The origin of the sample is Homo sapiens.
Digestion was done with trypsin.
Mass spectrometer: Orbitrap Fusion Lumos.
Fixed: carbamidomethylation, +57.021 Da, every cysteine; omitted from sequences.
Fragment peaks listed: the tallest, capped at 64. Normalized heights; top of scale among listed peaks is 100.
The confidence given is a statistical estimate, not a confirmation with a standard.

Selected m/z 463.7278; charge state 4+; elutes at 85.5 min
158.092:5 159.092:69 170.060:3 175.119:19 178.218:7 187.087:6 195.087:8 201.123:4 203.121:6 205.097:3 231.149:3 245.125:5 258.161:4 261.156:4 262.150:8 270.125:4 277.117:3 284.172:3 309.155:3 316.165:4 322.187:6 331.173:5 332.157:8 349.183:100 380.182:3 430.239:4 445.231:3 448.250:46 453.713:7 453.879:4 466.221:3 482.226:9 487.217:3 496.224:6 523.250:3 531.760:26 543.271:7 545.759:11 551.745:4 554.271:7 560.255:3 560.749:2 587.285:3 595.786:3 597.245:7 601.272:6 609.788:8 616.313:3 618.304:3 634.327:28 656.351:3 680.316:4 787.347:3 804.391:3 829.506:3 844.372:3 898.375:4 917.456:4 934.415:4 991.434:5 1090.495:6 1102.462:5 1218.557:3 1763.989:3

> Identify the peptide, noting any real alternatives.
HGYKDWFGVQWVSSR - secure, 99%

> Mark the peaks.
349.183 = y3; 159.092 = immonium W; 448.250 = y4; 634.327 = y5; 175.119 = y1; 545.759 = b9²⁺; 332.157 = y3-NH3; 195.087 = b2; 262.150 = y2; 609.788 = b10²⁺; 496.224 = b8²⁺; 601.272 = b5; 158.092 = y1-NH3; 331.173 = y3-H2O; 245.125 = y2-NH3; 991.434 = b8; 934.415 = b7; 430.239 = y4-H2O; 309.155 = y5-NH3²⁺; 1218.557 = b10; 205.097 = int FG; 616.313 = y5-H2O; 787.347 = b6; 487.217 = b8-H2O²⁺

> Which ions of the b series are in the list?
b2, b5, b6, b7, b8, b9 and b10.

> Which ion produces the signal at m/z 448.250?
m/z 448.250 represents y4, namely the last 4 residues (VSSR), charge 1+.

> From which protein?
Rod outer segment membrane protein 1 (ROM1, Q03395), residues 172 to 186.